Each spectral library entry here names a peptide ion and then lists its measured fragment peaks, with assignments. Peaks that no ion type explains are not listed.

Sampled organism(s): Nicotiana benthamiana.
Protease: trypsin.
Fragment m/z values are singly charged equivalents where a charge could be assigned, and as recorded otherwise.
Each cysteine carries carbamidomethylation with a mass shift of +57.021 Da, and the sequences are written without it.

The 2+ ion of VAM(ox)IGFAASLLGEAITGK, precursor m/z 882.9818
129.102 2 y1-H2O
147.113 2 y1
171.113 11 b2
204.134 9 y2
219.080 7 int(AM(ox))
233.132 13 int(M(ox)I-CO)
254.150 5 b3-CH4SO
261.127 7 int(M(ox)I)
305.182 24 y3
318.148 73 b3
332.163 4 int(AM(ox)I)
389.185 6 int(AM(ox)IG)
403.237 9 a4
418.266 10 y4
424.255 9 b5-CH4SO
431.232 6 b4
460.257 6 a5
465.215 3 int(M(ox)IGF)
488.252 9 b5
489.302 14 y5
571.323 12 b6-CH4SO
607.330 4 a6
618.346 5 y6
635.322 9 b6
642.356 11 b7-CH4SO
675.367 38 y7
706.358 10 b7
777.396 6 b8
788.451 25 y8
846.423 4 b9-H2O
864.430 2 b9
901.534 17 y9
959.506 4 b10-H2O
988.566 42 y10
1041.593 2 y11-H2O
1059.603 61 y11
1130.640 65 y12
1277.709 40 y13
1316.722 4 y14-H2O
1334.730 100 y14
1447.815 36 y15
1530.854 3 y16-CH4SO
1594.849 4 y16
Estimated probability: 99%

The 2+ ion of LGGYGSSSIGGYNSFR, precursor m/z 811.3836
136.076 23 Y immonium
143.118 2 a2
171.113 7 b2
175.119 6 y1
193.097 9 int(GY-CO)
221.092 4 int(GY)
228.134 14 b3
250.120 4 int(YN-CO)
278.114 6 int(YN)
322.187 3 y2
335.135 6 int(GYN)
363.203 23 a4
391.197 3 b4
409.219 5 y3
420.224 7 a5
448.218 2 b5
507.257 3 a6
517.241 5 b6-H2O
523.262 9 y4
535.253 2 b6
604.271 2 b7-H2O
686.326 5 y5
691.301 5 b8-H2O
697.823 2 y13²⁺
743.346 17 y6
783.341 3 y7-NH3
800.369 100 y7
913.452 31 y8
1000.483 38 y9
1069.506 2 y10-H2O
1087.516 43 y10
1156.538 2 y11-H2O
1174.548 30 y11
1195.531 3 b13-H2O
1213.555 6 b13
1231.569 68 y12
1394.630 3 y13
1433.641 3 y14-H2O
1451.655 5 y14
1490.662 3 y15-H2O
1508.675 7 y15
Estimated probability: 99%

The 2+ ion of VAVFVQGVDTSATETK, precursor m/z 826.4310
101.071 5 Q immonium
120.081 8 F immonium
129.102 8 y1-H2O
143.118 8 a2
147.113 4 y1
171.113 43 b2
219.149 16 int(VF-CO)
228.134 6 int(VQ)
247.144 22 int(VF)
248.161 9 y2
270.181 51 b3
318.181 16 int(AVF)
346.213 10 int(VFV)
359.194 2 y3-H2O
373.170 2 int(GVDT)
375.203 8 int(FVQ)
377.203 2 y3
389.254 21 a4
417.249 58 b4
474.269 5 int(VFVQ)
478.251 11 y4
488.323 10 a5
516.318 13 b5
549.286 5 y5
609.794 3 y12-NH3²⁺
636.320 9 y6
644.376 3 b6
701.397 5 b7
737.368 16 y7
852.393 34 y8
951.462 18 y9
990.469 6 y10-H2O
1008.483 100 y10
1118.530 21 y11-H2O
1119.516 50 y11-NH3
1136.541 71 y11
1235.610 62 y12
1364.658 2 y13-H2O
1382.678 44 y13
1481.748 2 y14
Estimated probability: 99%

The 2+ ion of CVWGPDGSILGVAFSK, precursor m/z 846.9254
120.081 46 F immonium
129.102 15 y1-H2O
130.086 7 y1-NH3
133.043 9 a1
147.113 14 y1
159.092 28 W immonium
201.123 9 int(SI)
213.087 8 int(PD)
232.111 82 a2
234.145 12 y2
260.106 71 b2
381.213 14 y3
446.186 19 b3
452.250 22 y4
608.341 26 y6
721.426 21 y7
834.510 9 y8
978.563 25 y10
1093.583 14 y11
1190.641 86 y12
1247.662 100 y13
1433.744 68 y14
Estimated probability: 99%